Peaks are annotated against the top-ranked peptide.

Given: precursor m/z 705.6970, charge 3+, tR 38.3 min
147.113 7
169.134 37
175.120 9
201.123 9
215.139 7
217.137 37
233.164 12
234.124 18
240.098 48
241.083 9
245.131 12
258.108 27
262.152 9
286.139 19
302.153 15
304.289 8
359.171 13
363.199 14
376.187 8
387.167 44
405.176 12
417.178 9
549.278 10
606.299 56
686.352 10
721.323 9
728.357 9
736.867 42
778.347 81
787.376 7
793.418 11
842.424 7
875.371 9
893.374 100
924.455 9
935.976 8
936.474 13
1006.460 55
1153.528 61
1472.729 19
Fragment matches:
147.11	y1 +K
686.35	y6
924.46	y8 +TH
1472.73	y14
736.87	y14++
793.42	y15++ +L
935.98	y18++ +GLD
245.13	b2 +IM
302.15	b3 +G
201.12	y2-NH3
728.36	y14-NH3++
217.14	a2
286.14	int GLD
417.18	int MGLD
549.28	int PSGGHL
936.47	y18++ M+1
Assignment: IMGLDLPSGGHLTHGFYTAK
Probability: 0.90
Modified residues: none | Molecular formula: C96H147N25O27S | Share of listed intensity explained: 26% | Bonds covered: 7 of 19 | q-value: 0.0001 | From protein: Serine hydroxymethyltransferase (TGGT1_234190, S7UVS8) | Organism: Toxoplasma gondii

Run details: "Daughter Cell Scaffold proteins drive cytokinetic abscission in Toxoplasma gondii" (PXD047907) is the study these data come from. The sample originates from Toxoplasma gondii GT1. Tachyzoite lysates immunoprecipitated with anti-HA (Protein A beads); inputs urea/trypsin digested, IPs digested with iST kit (Trypsin/LysC); nanoLC C18 90 min gradient on Q Exactive HF, DDA top20 HCD. Experimental condition: material: tachyzoites. The peptides come from proteins digested with trypsin.